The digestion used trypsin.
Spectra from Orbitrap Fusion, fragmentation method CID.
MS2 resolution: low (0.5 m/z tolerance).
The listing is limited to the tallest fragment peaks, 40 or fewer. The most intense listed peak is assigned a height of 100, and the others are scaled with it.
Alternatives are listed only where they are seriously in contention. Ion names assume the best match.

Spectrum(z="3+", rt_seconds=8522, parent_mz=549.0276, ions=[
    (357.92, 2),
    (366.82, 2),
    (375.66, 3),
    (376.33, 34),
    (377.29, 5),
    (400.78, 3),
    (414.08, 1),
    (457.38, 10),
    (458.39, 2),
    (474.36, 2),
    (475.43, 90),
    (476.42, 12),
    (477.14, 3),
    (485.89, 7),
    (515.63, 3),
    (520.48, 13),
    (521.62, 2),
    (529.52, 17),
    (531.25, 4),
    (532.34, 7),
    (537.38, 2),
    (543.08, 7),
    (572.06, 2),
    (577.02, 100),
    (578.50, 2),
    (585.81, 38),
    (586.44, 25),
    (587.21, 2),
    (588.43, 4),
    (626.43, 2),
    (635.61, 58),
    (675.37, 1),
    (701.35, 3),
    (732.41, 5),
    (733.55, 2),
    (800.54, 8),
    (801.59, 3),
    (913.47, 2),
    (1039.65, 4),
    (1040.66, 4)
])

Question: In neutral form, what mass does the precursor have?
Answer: Neutral mass: 1644.061 Da; formula: (m/z − 1.00728) × 3.

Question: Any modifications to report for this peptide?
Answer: Yes, the peptide has a TMT 6/10/11-plex tag on the N-terminus and a TMT 6/10/11-plex tag on K12.

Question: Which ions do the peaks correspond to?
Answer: 376.33 y1 | 475.43 y2 | 588.43 y3 | 732.41 y5 | 531.25 b3 | 701.35 b5 | 800.54 b6 | 400.78 b6^2 | 485.89 b8^2 | 529.52 b9^2 | 585.81 b10^2 | 635.61 b11^2 | 1039.65 b9-18 | 520.48 b9-18^2 | 577.02 b10-18^2 | 457.38 b7^2 or y2-18 | 543.08 precursor-18^3 | 377.29 y1 iso1 | 476.42 y2 iso1 | 733.55 y5 iso1 | 801.59 b6 iso1

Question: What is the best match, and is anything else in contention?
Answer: (tmt)-LTSLGVIGSLVK(tmt) (0.99)